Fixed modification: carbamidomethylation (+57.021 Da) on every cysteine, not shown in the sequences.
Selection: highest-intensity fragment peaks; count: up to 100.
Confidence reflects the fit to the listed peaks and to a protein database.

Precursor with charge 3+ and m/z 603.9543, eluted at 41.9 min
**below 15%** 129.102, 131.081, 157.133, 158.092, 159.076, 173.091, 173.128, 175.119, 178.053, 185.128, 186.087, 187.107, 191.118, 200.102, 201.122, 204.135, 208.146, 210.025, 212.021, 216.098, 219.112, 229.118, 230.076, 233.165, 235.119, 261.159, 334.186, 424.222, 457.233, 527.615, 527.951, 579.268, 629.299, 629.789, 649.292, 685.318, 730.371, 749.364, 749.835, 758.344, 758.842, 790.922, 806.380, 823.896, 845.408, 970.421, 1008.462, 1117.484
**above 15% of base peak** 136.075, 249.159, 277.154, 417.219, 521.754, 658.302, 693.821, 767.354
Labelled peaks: {"175.119": "y1", "417.219": "y4", "629.299": "y6", "457.233": "y8 2+", "521.754": "y9 2+", "579.268": "y10 2+", "629.789": "y11 2+", "658.302": "y12 2+", "693.821": "y13 2+", "767.354": "y14 2+", "823.896": "y15 2+", "277.154": "b2", "424.222": "b3", "158.092": "y1-NH3", "649.292": "y12-H2O 2+", "758.344": "y14-H2O 2+", "758.842": "y14-NH3 2+", "249.159": "a2", "131.081": "internal-GT-CO", "159.076": "internal-GT", "186.087": "internal-GQ", "191.118": "internal-FA-CO", "219.112": "internal-FA", "233.165": "internal-LF-CO", "261.159": "internal-LF", "136.075": "immonium Y"}
Proposed peptide: YLFAGTDEQRPDGQGR
Confidence in the match: 0.99
Competing matches: n/a
Modifications: none; Formula: C77H116N24O27; Calculated monoisotopic mass: 1808.8442 Da; Error: -1.7 ppm; Share of listed intensity explained: 81%; Protein: Transcriptional regulator MraZ (mraZ, A0A9R0P213); Observed mass: 1808.841 Da

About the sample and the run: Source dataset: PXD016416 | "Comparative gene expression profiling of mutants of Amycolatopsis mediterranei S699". The sample was sourced from Amycolatopsis mediterranei S699. Conditions of this sample: material: cells. Proteins were subjected to digestion with trypsin. The peptides were measured on Q Exactive.